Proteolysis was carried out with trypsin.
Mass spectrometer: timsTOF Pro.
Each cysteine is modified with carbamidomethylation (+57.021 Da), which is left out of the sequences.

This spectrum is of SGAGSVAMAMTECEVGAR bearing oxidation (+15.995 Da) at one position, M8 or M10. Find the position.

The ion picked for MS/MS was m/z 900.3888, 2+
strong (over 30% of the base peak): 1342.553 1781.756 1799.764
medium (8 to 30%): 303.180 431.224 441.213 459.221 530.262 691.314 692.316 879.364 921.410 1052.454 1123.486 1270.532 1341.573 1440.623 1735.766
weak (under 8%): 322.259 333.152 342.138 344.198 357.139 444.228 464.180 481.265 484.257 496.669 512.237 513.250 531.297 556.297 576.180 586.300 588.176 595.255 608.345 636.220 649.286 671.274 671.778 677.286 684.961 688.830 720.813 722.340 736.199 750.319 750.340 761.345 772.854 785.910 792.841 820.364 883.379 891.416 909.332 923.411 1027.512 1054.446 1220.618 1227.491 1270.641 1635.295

The assignment to M8 agrees with b8 at 677.286, y9 at 1052.454 and y10 at 1123.486, while the assignment to M10 does not. The modification lies on M8, hence SGAGSVAM[Oxidation]AMTECEVGAR.

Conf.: 99%
Peak labels:
303.180 y3
531.297 y5
691.314 y6
820.364 y7
921.410 y8
1052.454 y9
1123.486 y10
1270.532 y11
1341.573 y12
671.274 y12++
1440.623 y13
720.813 y13++
792.841 y15++
459.221 b6
530.262 b7
677.286 b8
879.364 b10
342.138 b5-H2O
441.213 b6-H2O
512.237 b7-H2O
431.224 a6
1799.764 parent
671.778 y12++ isotope